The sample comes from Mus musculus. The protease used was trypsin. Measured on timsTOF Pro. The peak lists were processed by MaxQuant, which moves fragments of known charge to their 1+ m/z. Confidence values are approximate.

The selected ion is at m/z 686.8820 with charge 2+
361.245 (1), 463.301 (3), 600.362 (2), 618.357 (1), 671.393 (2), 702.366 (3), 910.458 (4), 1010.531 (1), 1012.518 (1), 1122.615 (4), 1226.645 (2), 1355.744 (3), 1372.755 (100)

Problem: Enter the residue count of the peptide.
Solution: It has 11 residues.

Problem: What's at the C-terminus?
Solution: Lysine, K.

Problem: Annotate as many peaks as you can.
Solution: 1372.76 is parent+, 910.46 is y7+, 1122.62 is y9+, 463.30 is b4+, 702.37 is y5+, 1226.65 is b10+, 671.39 is b6+, 600.36 is b5+, 361.25 is y2+, 1012.52 is b9+, 618.36 is y10++

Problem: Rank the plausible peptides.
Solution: HLLVHAPEDK[hydroxyisobutyryl]K (probable)

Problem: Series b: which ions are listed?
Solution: b4, b5, b6, b9 and b10.

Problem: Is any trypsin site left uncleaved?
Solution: Count: 0.